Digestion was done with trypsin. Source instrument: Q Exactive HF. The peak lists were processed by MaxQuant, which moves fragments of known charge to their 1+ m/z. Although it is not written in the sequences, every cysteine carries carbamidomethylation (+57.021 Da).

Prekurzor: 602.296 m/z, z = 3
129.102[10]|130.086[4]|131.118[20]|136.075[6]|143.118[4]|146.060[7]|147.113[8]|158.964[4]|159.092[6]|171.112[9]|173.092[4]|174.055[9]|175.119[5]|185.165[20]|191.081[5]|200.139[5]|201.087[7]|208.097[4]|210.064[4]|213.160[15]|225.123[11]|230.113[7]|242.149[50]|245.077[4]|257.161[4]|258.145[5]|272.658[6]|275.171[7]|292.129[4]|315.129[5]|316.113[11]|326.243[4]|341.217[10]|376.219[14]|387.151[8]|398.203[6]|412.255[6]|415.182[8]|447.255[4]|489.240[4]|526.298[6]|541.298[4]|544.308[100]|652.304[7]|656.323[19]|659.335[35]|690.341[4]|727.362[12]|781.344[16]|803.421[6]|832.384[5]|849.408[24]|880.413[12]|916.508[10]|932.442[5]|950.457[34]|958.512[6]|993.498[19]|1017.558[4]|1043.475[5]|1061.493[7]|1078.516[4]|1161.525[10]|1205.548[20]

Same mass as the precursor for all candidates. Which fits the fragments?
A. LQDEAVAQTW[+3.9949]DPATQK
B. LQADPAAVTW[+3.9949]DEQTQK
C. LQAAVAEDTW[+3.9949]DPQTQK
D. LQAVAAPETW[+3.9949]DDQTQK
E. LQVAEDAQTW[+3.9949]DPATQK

Answer: E
Matched b and y ions per candidate: 13 for A, 4 for B, 4 for C, 5 for D and 16 for E.

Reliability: high
Peak identities: 544.308 -> y5; 242.149 -> b2; 659.335 -> y6; 950.457 -> y8; 849.408 -> y7; 656.323 -> b6; 376.219 -> y3; 727.362 -> b7; 225.123 -> b2-NH3; 316.113 -> int. AED; 341.217 -> b3; 129.102 -> y1-H2O; 171.112 -> int. VA; 147.113 -> y1; 415.182 -> int. VAED; 387.151 -> int. AEDA; 275.171 -> y2; 230.113 -> int. QT; 201.087 -> int. AE; 1061.493 -> y9-NH3; 272.658 -> y5++; 526.298 -> y5-H2O; 412.255 -> b4; 398.203 -> int. PATQ; 159.092 -> W immonium; 258.145 -> y2-NH3; 315.129 -> int. DAQ; 932.442 -> y8-H2O; 832.384 -> y7-NH3; 1078.516 -> y9; 143.118 -> int. VA-CO; 173.092 -> int. AT; 257.161 -> y2-H2O; 447.255 -> y4; 292.129 -> int. TW[+3.9949]; 541.298 -> b5; 245.077 -> int. ED; 130.086 -> y1-NH3